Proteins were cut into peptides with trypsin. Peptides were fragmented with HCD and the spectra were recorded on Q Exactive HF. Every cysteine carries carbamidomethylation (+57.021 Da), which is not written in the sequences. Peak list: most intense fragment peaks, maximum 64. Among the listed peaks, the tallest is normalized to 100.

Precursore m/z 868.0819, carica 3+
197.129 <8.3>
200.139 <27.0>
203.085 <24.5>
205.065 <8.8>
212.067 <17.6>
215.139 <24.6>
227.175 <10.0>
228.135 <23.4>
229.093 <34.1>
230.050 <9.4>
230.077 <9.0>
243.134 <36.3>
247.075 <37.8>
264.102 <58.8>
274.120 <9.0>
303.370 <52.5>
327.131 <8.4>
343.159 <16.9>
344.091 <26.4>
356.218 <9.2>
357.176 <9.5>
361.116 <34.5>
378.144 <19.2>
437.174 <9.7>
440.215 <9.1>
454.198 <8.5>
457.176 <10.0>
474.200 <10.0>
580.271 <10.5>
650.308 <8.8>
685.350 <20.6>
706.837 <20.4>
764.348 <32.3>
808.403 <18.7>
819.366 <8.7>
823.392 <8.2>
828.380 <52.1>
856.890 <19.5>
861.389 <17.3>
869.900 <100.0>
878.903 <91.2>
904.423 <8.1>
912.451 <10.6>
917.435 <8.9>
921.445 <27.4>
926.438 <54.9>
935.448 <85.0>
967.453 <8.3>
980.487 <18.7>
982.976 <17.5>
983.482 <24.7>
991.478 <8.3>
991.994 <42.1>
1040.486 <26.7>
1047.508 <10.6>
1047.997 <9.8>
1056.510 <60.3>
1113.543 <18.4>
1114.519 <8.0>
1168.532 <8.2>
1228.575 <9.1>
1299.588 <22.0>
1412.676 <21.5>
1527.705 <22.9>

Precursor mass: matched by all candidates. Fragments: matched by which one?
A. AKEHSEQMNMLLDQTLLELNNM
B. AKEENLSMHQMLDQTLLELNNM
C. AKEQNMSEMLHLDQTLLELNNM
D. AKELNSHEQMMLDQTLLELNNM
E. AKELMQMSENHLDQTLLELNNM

B fits best. b and y ions that find a matching peak: 13 for A, 16 for B, 13 for C, 14 for D and 13 for E.

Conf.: high
What each peak is:
  197.129 int. TL-18
  200.139 b2
  215.139 int. TL
  227.175 int. LL
  228.135 int. NL
  229.093 int. NN
  243.134 int. LE
  247.075 y2-17
  264.102 y2
  356.218 int. LLE
  357.176 int. ENL
  361.116 y3-17
  378.144 y3
  440.215 b4-18
  474.200 y4-17
  685.350 b6
  706.837 b12^2+
  764.348 b13^2+
  819.366 b14-18^2+
  828.380 b14^2+
  869.900 b15-18^2+
  878.903 b15^2+
  926.438 b16-18^2+
  935.448 b16^2+
  982.976 b17-18^2+
  983.482 b17-17^2+
  991.994 b17^2+
  1040.486 b9
  1047.508 b18-18^2+
  1047.997 b18-17^2+
  1056.510 b18^2+
  1168.532 b10
  1299.588 b11
  1412.676 b12
  1527.705 b13